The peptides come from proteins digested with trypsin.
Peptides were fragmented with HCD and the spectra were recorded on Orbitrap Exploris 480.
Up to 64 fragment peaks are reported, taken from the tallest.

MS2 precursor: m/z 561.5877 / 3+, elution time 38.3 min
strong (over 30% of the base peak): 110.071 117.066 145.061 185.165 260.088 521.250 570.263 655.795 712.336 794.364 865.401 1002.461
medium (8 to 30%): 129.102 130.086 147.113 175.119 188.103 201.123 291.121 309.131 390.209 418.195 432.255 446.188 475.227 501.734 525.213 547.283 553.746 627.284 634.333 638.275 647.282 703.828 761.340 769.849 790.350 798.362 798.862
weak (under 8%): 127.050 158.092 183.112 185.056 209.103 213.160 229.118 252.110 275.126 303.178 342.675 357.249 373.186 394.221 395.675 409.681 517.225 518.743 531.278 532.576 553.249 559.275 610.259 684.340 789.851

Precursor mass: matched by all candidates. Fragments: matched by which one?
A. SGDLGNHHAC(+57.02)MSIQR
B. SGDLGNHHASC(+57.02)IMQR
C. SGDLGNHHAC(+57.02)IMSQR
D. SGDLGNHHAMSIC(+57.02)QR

Answer: C
Matching b and y ions: 17 for A, 15 for B, 20 for C and 15 for D.

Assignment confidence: 99%
Annotated peaks:
ion	m/z
imm. H	110.071
a2	117.066
b2-H2O	127.050
b2	145.061
y1-NH3	158.092
y1	175.119
internal DL-CO	201.123
internal HA	209.103
internal DL	229.118
internal NH	252.110
b3	260.088
internal HH	275.126
y2	303.178
internal GNH	309.131
y3-NH3	373.186
y3	390.209
b8++	409.681
internal GNHH	446.188
y12+++	475.227
y8++	501.734
y4	521.250
b10++	525.213
y14+++	532.576
y9++	570.263
y10++	627.284
y5	634.333
b12-H2O++	638.275
b12++	647.282
y11++	655.795
y12-NH3++	703.828
y12++	712.336
y13-NH3++	761.340
y13++	769.849
y14-NH3++	789.851
y14-NH3++ 13C	790.350
y6	794.364
y14++	798.362
y14++ 13C	798.862
y7	865.401
y8	1002.461